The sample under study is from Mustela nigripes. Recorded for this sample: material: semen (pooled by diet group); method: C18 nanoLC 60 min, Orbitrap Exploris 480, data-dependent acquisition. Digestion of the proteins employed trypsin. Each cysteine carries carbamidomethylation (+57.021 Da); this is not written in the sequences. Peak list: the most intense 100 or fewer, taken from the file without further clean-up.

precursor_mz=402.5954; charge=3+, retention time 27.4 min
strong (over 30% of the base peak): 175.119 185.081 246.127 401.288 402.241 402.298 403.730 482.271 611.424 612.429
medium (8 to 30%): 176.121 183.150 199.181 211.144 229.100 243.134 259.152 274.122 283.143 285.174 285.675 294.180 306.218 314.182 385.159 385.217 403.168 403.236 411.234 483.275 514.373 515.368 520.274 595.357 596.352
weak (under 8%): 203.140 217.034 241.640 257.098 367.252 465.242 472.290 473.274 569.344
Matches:
1. KANPALPILIR, probability 99%
Chemical formula: C56H100N16O13
Monoisotopic mass: 1204.7656 Da
Mass error: -1.0 ppm
Bonds covered: 6 of 10
Neutral mass: 1204.764 Da
Order taken from the database: K1-N3
Identified fragments:
- 175.119: y1
- 514.373: y4
- 611.424: y5
- 306.218: y5++
- 314.182: b3
- 411.234: b4
- 482.271: b5
- 241.640: b5++
- 595.357: b6
- 465.242: b5-NH3
- 183.150: int LP-CO
- 211.144: int LP
- 176.121: y1 M+1
- 483.275: b5 M+1
- 612.429: y5 M+1